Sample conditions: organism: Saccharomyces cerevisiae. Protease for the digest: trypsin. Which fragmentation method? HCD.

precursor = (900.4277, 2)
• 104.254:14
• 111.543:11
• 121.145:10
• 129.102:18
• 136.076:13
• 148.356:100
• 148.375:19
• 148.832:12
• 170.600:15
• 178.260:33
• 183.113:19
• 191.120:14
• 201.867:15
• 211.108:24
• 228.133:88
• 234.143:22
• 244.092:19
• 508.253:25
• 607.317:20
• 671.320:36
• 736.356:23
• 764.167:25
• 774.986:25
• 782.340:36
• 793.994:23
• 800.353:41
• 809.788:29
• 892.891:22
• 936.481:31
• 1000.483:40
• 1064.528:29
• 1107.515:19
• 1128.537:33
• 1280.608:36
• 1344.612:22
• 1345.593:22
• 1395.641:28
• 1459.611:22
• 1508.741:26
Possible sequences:
1. LNLDSEQTVEYM(ox)VSR (confidence 99%)
Chemical formula: C75H122N20O29S; Error: +0.1 ppm; Share of listed intensity explained: 52%; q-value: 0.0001
Fragment ions:
508.253,y4
671.320,y5
800.353,y6
1128.537,y9
1344.612,y11
1459.611,y12
228.133,b2
1000.483,b9
607.317,y5-CH4SO
736.356,y6-CH4SO
782.340,y6-H2O
936.481,y8-CH4SO
1064.528,y9-CH4SO
1280.608,y11-CH4SO
1395.641,y12-CH4SO
211.108,b2-NH3
136.076,imm(Y)